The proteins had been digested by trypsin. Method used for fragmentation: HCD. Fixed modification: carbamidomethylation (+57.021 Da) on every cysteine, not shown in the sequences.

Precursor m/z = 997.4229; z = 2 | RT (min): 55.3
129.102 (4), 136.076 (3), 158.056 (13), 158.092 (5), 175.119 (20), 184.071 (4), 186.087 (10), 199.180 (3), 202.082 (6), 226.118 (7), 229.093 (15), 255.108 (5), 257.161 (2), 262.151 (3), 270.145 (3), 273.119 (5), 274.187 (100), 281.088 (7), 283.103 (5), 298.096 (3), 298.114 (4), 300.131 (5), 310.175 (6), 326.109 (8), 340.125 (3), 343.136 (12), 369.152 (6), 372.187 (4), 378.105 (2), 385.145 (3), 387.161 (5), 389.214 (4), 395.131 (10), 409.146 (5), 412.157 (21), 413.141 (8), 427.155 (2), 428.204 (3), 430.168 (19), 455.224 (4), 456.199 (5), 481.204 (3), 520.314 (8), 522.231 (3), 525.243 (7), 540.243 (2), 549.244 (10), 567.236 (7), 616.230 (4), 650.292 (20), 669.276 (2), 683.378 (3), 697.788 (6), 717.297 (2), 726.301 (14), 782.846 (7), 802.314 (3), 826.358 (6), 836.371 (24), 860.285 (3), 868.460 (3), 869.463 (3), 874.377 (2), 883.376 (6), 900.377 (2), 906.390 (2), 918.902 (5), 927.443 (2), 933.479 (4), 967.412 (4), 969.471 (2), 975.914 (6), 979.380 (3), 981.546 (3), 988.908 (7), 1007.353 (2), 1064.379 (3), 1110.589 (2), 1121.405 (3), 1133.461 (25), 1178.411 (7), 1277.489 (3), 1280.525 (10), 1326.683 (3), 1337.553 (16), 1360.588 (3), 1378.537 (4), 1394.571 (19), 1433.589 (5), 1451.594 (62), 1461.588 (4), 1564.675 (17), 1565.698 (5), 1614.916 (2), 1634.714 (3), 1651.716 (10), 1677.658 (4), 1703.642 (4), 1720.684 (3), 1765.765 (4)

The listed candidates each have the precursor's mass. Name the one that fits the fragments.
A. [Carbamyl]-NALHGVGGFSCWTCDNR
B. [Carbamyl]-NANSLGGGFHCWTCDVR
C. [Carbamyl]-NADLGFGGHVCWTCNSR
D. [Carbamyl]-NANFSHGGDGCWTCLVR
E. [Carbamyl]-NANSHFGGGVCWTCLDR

[Carbamyl]-NANSLGGGFHCWTCDVR, labeled B.

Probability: 99%
Fragment matches: 158.06 is b1, 158.09 is y1-NH3, 175.12 is y1, 184.07 is internal NS-H2O, 186.09 is internal AN, 202.08 is internal NS, 229.09 is b2, 255.11 is internal ANS-H2O, 257.16 is y2-NH3, 273.12 is internal ANS, 274.19 is y2, 298.10 is internal HC, 326.11 is b3-NH3, 343.14 is b3, 372.19 is y3-NH3, 389.21 is y3, 412.16 is b4-H2O, 413.14 is b4-NH3, 430.17 is b4, 525.24 is b5-H2O, 549.24 is y4, 567.24 is y8++, 650.29 is y5, 669.28 is y10++, 697.79 is y11++, 717.30 is y12-H2O++, 726.30 is y12++, 782.85 is y13++, 826.36 is y14++, 836.37 is y6, 874.38 is y15-H2O++, 883.38 is y15++, 918.90 is y16++, 979.38 is y7-NH3, 988.91 is p-NH3++, 1133.46 is y8, 1280.53 is y9, 1337.55 is y10, 1394.57 is y11, 1433.59 is y12-H2O, 1451.59 is y12, 1564.68 is y13, 1651.72 is y14, 1703.64 is b15-NH3, 1765.77 is y15